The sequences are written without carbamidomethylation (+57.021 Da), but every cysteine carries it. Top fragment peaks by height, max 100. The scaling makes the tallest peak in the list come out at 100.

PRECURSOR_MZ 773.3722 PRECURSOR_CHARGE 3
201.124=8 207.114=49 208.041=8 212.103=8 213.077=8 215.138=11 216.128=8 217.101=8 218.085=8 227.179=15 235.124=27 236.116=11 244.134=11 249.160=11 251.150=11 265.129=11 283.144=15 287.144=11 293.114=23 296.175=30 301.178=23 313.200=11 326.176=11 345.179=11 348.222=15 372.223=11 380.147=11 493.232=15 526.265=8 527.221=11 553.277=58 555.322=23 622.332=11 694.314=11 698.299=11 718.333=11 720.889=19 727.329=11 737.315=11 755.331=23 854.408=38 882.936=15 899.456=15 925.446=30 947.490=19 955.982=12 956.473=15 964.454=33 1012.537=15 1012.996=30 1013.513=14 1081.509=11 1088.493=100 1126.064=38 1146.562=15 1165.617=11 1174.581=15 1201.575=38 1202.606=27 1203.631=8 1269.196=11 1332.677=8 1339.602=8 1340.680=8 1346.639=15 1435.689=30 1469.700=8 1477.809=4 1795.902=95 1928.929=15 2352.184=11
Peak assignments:
553.277  y4
737.315  y6-H2O
755.331  y6
854.408  y7
882.936  y15++
925.446  y8
964.454  y16++
1081.509  y18++
1088.493  y9
1201.575  y10
1435.689  y12
Peptide call: GVSFYEISPHIYAVSDNTYR
Estimated probability: 99%
Modifications: none | Backbone bonds with an ion: 10 of 19 | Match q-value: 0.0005 | Precursor neutral mass: 2317.095 Da

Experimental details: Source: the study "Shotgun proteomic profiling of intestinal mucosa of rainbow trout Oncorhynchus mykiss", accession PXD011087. Source species: Oncorhynchus mykiss. The sample: material: posterior intestinal mucosa; treatment: mock exposure (sterile tryptic soya broth); time: 3 days post exposure; extract: FASP tryptic digest. Protease used: trypsin. Data were collected on TripleTOF 5600.